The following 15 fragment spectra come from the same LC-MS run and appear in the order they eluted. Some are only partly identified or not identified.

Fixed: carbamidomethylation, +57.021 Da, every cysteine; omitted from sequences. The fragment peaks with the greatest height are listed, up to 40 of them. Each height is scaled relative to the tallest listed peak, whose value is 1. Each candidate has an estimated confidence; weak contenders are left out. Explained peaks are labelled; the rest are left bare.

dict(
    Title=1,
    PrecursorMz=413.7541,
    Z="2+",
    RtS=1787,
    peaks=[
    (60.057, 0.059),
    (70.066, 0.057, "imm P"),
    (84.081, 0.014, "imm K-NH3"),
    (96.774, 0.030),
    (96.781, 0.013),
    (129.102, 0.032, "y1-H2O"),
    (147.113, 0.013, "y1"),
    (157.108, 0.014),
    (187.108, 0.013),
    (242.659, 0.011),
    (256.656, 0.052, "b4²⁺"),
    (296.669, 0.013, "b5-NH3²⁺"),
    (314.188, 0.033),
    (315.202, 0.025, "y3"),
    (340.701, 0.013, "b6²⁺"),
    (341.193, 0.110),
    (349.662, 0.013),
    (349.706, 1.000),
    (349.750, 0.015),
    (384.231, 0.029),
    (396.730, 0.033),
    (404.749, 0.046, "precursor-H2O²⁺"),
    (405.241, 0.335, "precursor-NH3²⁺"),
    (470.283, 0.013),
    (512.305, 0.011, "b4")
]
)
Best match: RAQRPAK
Chance of being right: 70%
Could also be: nothing close

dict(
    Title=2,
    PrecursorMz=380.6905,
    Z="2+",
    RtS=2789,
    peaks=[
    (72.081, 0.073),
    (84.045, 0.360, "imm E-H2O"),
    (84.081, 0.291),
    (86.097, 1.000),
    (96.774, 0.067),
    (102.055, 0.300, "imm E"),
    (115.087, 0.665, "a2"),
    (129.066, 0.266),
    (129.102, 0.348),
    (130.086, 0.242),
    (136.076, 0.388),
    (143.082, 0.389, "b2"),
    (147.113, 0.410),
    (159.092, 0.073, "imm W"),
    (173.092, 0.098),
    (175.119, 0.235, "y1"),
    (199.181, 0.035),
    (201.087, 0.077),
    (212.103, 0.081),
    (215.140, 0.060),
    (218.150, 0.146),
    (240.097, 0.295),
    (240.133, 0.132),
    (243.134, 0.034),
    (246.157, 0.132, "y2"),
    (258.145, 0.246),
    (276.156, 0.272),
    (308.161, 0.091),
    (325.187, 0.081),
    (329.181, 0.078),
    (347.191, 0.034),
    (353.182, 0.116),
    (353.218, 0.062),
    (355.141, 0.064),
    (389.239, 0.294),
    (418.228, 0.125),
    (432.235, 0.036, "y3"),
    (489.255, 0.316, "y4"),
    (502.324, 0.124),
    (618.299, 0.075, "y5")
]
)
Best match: AAEGWAR
Chance of being right: 99%
Could also be: nothing close
Share of listed intensity explained: 31%

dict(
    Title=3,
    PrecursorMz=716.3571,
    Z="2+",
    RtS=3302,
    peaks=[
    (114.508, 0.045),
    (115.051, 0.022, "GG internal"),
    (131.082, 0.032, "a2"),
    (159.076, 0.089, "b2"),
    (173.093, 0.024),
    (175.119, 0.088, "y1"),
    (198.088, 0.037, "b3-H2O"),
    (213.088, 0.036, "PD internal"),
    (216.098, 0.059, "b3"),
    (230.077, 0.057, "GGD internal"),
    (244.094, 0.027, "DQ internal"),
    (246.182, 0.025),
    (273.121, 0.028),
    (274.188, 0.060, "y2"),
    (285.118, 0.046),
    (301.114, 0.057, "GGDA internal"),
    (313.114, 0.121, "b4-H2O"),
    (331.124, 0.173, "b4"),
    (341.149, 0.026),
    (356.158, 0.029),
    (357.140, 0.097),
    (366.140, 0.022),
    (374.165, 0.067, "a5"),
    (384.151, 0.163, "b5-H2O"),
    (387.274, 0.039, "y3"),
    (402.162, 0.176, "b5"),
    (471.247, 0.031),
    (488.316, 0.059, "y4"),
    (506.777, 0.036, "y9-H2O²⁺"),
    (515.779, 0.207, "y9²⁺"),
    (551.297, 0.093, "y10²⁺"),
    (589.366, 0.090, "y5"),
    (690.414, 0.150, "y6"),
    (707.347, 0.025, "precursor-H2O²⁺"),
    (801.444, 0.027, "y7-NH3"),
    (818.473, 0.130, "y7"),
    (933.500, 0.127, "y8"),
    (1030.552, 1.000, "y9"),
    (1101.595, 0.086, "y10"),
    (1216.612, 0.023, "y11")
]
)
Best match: TGGDAPDQTTTIVR
Chance of being right: 99%
Could also be: nothing close
Share of listed intensity explained: 90%

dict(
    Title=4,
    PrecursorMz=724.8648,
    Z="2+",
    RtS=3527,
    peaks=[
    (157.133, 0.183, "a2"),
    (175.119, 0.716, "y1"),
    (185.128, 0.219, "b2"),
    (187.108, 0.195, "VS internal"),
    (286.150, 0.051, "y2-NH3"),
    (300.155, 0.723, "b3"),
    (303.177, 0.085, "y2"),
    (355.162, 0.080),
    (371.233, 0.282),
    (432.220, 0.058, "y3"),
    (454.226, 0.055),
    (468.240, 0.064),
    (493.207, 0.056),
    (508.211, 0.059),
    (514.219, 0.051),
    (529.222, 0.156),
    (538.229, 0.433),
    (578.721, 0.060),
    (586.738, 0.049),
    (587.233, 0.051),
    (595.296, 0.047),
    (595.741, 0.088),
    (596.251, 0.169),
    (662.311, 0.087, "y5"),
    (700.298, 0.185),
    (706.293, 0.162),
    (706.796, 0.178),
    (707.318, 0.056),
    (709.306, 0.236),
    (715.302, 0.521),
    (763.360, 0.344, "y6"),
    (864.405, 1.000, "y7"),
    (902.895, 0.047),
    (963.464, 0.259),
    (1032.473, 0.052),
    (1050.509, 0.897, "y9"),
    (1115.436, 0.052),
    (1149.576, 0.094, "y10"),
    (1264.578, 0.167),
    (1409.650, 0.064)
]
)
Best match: IADVSVTTTEEQR
Chance of being right: 99%
Could also be: nothing close
Share of listed intensity explained: 56%

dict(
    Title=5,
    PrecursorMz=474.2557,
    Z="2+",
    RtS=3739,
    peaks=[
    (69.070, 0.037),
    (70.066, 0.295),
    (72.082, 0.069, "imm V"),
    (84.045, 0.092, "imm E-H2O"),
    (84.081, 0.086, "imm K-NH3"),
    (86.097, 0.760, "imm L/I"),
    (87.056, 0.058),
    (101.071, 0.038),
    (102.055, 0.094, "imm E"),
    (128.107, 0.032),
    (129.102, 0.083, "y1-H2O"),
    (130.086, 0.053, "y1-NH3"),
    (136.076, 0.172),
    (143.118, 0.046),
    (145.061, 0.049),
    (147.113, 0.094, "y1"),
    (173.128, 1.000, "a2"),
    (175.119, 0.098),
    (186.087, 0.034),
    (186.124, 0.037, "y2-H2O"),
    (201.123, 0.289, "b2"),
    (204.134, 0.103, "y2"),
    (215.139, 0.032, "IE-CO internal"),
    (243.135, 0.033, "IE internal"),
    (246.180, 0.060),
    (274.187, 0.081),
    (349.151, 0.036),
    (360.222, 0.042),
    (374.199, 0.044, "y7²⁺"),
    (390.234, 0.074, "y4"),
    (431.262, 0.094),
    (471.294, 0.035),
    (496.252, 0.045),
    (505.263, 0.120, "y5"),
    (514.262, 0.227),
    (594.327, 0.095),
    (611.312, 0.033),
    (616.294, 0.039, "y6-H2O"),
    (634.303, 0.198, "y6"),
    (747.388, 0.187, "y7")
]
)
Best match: SLIEDSVGK
Chance of being right: 99%
Could also be: nothing close
Share of listed intensity explained: 68%
Probable second peptide in the scan: ERLDPSEYANVK, charge 3, m/z 474.24; its peaks: 246.180 (y2) | 360.222 (y3) | 431.262 (y4) | 514.262 (b4) | 594.327 (y5) | 611.312 (b5)

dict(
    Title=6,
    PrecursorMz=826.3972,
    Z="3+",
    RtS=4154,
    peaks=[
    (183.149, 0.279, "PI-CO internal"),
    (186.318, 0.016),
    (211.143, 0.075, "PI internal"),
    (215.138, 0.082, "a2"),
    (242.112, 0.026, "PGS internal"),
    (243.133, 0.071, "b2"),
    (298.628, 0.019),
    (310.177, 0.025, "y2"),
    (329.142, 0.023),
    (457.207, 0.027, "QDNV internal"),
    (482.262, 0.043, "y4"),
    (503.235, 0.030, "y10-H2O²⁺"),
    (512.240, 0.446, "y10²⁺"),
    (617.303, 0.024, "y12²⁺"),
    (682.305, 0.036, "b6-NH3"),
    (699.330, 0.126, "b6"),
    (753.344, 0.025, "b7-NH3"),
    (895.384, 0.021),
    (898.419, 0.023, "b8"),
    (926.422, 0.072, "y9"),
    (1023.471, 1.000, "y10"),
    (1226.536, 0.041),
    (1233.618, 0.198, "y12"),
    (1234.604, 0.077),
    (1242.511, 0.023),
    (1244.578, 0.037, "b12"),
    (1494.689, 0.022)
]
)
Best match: IEQDNVAQSTGTPIPGSNGETAYK
Chance of being right: 90%
Could also be: nothing close
Share of listed intensity explained: 92%

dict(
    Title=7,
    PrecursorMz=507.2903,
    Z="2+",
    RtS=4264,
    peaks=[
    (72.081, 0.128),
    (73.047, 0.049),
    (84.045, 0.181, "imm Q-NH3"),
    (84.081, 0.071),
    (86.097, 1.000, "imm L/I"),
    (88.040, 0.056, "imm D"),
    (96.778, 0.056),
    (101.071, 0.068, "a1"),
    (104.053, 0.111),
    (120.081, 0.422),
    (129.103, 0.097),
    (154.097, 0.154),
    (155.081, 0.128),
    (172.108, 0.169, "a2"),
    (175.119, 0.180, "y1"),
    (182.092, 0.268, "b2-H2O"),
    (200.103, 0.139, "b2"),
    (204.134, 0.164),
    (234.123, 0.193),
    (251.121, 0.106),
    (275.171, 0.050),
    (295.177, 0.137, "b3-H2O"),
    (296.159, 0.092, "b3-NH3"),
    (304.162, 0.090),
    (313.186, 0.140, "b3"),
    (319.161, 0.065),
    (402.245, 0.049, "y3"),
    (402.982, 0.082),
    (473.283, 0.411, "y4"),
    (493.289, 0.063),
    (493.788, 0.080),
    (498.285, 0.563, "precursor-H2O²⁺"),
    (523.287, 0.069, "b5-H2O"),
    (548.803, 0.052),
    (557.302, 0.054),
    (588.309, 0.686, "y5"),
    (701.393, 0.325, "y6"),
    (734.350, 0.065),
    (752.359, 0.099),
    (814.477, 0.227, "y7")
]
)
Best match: QALIDANLR
Chance of being right: 99%
Could also be: nothing close
Share of listed intensity explained: 67%

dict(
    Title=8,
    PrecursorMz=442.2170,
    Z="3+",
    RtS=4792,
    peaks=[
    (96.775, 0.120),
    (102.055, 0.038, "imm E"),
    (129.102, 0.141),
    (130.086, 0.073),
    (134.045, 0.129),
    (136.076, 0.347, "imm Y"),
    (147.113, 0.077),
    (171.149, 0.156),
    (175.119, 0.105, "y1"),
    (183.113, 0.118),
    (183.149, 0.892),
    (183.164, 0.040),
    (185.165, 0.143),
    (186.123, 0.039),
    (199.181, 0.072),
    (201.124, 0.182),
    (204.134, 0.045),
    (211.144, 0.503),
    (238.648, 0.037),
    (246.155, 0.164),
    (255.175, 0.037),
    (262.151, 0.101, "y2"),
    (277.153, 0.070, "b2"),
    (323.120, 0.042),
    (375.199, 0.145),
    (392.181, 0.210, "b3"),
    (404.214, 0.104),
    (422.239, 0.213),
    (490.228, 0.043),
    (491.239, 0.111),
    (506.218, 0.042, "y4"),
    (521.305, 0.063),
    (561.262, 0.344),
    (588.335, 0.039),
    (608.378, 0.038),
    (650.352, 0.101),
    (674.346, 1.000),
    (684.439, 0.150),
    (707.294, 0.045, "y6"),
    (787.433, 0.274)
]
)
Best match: YLDLISNDESR
Chance of being right: 90%
Could also be: nothing close
Share of listed intensity explained: 15%

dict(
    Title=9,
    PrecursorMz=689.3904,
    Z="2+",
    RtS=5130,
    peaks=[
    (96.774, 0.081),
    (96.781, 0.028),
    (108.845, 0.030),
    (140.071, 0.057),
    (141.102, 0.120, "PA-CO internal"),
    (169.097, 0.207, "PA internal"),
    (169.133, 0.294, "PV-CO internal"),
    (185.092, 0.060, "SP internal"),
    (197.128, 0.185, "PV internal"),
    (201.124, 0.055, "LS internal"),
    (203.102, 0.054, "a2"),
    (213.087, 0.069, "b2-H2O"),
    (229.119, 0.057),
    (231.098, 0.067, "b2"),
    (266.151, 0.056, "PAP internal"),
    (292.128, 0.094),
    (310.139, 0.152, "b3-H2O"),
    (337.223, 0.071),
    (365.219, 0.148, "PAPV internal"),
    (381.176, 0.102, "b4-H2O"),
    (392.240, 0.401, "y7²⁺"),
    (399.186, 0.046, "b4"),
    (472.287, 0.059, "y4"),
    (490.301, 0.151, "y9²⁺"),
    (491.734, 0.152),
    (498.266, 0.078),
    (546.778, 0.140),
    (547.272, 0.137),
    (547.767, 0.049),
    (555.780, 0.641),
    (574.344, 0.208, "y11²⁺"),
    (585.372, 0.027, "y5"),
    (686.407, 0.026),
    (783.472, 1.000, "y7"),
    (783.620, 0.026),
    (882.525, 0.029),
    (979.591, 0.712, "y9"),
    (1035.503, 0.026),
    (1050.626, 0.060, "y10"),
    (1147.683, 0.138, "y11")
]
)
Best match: ETPAPVPTLSPLR
Chance of being right: 99%
Could also be: nothing close
Share of listed intensity explained: 72%

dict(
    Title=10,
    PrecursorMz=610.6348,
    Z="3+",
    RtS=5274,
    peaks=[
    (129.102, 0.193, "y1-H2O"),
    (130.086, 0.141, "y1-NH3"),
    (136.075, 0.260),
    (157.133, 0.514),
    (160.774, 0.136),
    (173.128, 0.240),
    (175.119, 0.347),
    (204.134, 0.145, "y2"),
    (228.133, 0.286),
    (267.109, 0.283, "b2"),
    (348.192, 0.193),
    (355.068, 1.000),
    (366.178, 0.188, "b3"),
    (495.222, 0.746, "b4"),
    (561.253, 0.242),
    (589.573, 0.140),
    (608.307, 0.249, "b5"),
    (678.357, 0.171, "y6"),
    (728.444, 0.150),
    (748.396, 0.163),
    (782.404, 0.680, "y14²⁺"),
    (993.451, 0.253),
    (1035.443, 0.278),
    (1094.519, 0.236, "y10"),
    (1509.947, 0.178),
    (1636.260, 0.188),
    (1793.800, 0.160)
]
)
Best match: [Acetyl]-SHVELQPGFDFQQAGK
Chance of being right: 90%
Could also be: nothing close
Share of listed intensity explained: 39%

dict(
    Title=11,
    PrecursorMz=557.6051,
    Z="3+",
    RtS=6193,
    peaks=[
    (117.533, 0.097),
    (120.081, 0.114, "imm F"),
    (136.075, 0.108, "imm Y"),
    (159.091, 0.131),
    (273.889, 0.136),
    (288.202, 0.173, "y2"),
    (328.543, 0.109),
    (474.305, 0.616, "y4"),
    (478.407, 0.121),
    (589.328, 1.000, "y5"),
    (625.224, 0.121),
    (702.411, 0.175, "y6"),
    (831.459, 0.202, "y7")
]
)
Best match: QFNYSAEELDSVIR
Chance of being right: 90%
Could also be: nothing close
Share of listed intensity explained: 77%

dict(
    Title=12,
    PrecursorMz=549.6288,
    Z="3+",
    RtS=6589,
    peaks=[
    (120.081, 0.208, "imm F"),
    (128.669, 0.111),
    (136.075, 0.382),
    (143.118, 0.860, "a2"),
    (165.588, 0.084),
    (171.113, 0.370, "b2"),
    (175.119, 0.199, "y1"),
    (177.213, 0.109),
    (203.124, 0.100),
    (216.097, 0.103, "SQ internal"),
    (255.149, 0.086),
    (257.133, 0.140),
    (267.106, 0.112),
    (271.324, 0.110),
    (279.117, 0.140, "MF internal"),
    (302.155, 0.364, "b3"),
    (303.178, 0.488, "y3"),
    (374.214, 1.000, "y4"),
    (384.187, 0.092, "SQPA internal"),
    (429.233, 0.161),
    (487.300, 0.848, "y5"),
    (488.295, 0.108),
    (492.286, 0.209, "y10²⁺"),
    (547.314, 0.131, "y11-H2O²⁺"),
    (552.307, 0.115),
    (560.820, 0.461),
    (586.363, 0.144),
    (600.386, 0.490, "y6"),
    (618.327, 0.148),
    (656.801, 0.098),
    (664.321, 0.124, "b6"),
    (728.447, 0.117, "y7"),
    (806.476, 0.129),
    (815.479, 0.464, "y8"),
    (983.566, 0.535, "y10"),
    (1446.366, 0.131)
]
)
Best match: AVMFSQPASQLLAGAR
Chance of being right: 99%
Could also be: nothing close
Share of listed intensity explained: 71%

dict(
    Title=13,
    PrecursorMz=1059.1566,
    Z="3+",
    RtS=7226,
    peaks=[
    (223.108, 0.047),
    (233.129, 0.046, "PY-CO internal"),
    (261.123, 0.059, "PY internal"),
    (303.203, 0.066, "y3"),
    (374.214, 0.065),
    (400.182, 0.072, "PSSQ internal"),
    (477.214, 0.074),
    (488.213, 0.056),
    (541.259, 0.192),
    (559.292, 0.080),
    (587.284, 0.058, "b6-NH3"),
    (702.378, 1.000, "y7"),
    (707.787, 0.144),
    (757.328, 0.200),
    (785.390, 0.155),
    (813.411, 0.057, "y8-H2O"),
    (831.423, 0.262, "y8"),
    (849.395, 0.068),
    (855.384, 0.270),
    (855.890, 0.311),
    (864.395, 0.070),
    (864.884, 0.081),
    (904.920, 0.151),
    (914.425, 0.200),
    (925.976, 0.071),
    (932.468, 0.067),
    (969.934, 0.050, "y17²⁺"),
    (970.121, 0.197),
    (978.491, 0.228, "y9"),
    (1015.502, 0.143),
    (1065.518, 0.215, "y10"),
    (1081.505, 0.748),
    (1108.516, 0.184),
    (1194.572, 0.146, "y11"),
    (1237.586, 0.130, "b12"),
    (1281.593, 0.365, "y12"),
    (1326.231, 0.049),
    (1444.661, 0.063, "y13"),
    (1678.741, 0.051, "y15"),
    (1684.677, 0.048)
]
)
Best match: GGVNYLFDNGVTPYFSYSESFEPSSQVGK
Chance of being right: 90%
Could also be: nothing close
Share of listed intensity explained: 44%

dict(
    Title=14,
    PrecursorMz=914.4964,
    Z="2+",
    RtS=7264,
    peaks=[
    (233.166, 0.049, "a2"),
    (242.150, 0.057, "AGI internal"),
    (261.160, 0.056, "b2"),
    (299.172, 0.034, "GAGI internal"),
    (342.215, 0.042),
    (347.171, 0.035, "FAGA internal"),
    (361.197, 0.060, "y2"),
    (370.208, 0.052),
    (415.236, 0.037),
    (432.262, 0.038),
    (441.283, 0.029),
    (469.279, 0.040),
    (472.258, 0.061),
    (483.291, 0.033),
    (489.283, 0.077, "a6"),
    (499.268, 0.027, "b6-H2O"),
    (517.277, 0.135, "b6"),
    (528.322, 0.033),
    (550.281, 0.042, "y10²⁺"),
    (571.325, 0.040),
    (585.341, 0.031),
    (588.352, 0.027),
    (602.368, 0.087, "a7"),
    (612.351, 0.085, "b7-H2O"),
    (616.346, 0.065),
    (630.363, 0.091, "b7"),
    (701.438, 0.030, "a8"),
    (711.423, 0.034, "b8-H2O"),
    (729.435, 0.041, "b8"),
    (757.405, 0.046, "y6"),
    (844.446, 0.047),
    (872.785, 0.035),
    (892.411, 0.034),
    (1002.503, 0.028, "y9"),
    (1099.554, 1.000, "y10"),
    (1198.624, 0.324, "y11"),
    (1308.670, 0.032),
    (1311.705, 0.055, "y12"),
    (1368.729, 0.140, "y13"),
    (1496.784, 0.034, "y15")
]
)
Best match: LFAGAGIVPASSPLGEWR
Chance of being right: 90%
Could also be: nothing close
Share of listed intensity explained: 79%

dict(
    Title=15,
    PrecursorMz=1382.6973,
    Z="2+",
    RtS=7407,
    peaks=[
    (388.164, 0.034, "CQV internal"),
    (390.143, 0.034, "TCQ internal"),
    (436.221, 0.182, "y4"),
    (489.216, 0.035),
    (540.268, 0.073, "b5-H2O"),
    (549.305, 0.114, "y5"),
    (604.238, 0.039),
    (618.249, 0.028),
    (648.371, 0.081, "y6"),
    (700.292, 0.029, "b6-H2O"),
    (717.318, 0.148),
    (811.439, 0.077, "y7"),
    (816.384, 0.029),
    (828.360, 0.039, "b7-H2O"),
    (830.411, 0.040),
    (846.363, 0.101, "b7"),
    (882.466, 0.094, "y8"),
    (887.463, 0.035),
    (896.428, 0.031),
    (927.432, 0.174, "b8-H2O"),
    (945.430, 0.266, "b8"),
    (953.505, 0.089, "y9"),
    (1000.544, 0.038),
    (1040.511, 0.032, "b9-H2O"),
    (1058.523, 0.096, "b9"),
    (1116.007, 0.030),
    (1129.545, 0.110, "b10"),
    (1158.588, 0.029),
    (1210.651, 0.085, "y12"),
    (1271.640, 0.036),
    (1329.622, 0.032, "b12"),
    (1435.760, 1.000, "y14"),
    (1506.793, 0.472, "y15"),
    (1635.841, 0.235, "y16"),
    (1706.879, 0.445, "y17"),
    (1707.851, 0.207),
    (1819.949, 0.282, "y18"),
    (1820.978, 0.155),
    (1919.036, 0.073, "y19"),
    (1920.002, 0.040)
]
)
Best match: EVLDTCQVIAEAPQGSIAAYVISMAK
Chance of being right: 99%
Could also be: nothing close
Share of listed intensity explained: 82%

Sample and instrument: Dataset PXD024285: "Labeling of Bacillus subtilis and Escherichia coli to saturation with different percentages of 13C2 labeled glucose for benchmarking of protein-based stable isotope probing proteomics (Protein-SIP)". Species listed for the study: Escherichia coli and Bacillus subtilis subsp. subtilis 6051-HGW. Benchmark for protein-based stable isotope probing: Escherichia coli and Bacillus subtilis pure cultures were grown to saturation labeling with glucose in which 0 to 10% was replaced by single-carbon labeled 13C2 glucose (eight levels, triplicate cultures). Proteomes were measured to test algorithms estimating 13C content of peptides. Cell pellets lysed in SDS/DTT buffer at 95 °C, FASP tryptic digestion; 400-800 ng peptides on C18 precolumn and 50 cm PepMap C18 column, 140 min gradient, Q Exactive Plus, MS1 resolution 70,000, data-dependent MS/MS. Sample conditions: strain: K12; material: cells; medium: M9 minimal medium with glucose; treatment: glucose-2-13C labeling; dose: 0% 13C2 glucose (natural abundance). Cleaved with trypsin. Recorded with HCD fragmentation (instrument: Q Exactive Plus).